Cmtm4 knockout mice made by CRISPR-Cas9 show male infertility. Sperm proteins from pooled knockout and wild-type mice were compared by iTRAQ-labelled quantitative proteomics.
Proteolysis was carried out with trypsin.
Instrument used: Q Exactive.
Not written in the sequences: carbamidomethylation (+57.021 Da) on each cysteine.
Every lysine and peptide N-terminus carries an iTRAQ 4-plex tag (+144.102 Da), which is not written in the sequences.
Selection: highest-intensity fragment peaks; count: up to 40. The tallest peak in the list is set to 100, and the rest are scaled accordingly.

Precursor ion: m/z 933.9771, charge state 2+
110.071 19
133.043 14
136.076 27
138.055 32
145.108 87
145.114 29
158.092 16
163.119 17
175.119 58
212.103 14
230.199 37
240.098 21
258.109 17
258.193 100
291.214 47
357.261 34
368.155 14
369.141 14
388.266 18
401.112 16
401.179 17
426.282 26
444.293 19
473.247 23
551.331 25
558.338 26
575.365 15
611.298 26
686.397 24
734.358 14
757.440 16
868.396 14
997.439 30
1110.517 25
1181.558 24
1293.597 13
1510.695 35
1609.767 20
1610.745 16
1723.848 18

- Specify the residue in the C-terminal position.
  Arginine, R.

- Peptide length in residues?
  The peptide is 14 residues long.

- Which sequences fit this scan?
  IVSNQAIEQECLYR, probability 99%

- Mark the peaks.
  258.193: b1; 145.108: cleaved tag; 175.119: y1; 230.199: a1; 1510.695: y12; 357.261: b2; 997.439: y7; 136.076: Imm-Y; 426.282: b3-H2O; 611.298: y4; 558.338: b4; 1110.517: y8; 686.397: b5; 1181.558: y9; 240.098: internal EQ-H2O; 1609.767: y13; 444.293: b3; 401.179: internal SNQA; 258.109: internal EQ; 757.440: b6; 158.092: y1-NH3; 868.396: y6; 133.043: Imm-C(cam)

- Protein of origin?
  Maestro heat-like repeat family member 8 (Mroh8, E9PYI4), residues 291 to 304.